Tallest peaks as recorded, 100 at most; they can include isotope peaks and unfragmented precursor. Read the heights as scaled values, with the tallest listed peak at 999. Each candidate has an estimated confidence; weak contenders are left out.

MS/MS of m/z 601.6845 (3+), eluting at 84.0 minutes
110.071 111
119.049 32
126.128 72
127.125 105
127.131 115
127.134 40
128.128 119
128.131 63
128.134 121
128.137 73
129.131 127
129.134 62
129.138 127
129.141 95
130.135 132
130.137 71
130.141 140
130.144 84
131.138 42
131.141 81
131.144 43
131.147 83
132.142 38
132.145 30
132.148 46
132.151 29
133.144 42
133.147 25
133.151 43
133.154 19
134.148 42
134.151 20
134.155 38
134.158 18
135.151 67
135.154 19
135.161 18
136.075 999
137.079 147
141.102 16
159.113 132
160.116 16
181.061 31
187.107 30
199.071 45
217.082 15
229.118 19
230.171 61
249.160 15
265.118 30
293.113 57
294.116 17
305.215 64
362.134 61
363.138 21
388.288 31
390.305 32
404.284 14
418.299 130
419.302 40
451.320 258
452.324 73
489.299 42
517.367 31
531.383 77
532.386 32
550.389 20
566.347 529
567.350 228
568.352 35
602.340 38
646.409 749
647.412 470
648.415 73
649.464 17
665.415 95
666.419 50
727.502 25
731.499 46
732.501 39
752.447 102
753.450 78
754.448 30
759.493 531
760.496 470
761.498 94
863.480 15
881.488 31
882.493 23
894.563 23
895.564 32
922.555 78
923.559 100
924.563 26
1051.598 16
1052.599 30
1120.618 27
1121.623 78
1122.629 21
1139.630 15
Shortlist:
* (tmtpro)-LLDLYESVDK(tmtpro): 0.99
Error: -0.3 ppm
Matched intensity: 91%
Bond coverage: 9 of 9
Residues the ladder does not order: none
Assignments:
immonium Y: 136.075
b3: 646.409
b4: 759.493
y2: 566.347
b4 isotope: 760.496
b3 isotope: 647.412
y1: 451.320
y2 isotope: 567.350
immonium Y isotope: 137.079
reporter: 130.141
internal SV-28: 159.113
reporter: 130.135
b1: 418.299
reporter: 129.138
reporter: 129.131
reporter: 128.134
reporter: 128.128
reporter: 127.131
reporter: 127.125
y4: 752.447
reporter: 129.141
y3: 665.415
b4 2nd isotope: 761.498
reporter: 130.144
reporter: 131.147
reporter: 131.141
y4 isotope: 753.450
b5: 922.555
b2: 531.383
b3 2nd isotope: 648.415
y1 isotope: 452.324
reporter: 128.137
reporter: 126.128
reporter: 130.137
reporter: 135.151
tag ion: 305.215
reporter: 128.131
reporter: 129.134
internal YE: 293.113
y3 isotope: 666.419
a4: 731.499
reporter: 132.148
internal ES-18: 199.071
reporter: 131.144
reporter: 133.151
reporter: 133.144
reporter: 131.138
reporter: 134.148
b1 isotope: 419.302
reporter: 127.134
a4 isotope: 732.501
reporter: 132.142
reporter: 134.155
y2 2nd isotope: 568.352
b2 isotope: 532.386
a1: 390.305
y5: 881.488
y4 2nd isotope: 754.448
reporter: 132.145
internal SV: 187.107
internal YE-28: 265.118
reporter: 132.151
b7-18: 1120.618
reporter: 133.147
y5 isotope: 882.493
a5: 894.563
reporter: 134.151
internal LD: 229.118
reporter: 135.154
reporter: 133.154
reporter: 135.161
reporter: 134.158
internal YE isotope: 294.116
b6: 1051.598
internal SV-28 isotope: 160.116
internal ES: 217.082
y7-18: 1139.630
y5-18: 863.480

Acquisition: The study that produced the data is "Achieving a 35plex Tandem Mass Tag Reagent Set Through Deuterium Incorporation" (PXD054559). Taxonomy: Homo sapiens. The sample: material: cells. Peptides were produced with trypsin as the protease. Peptides were fragmented with HCD.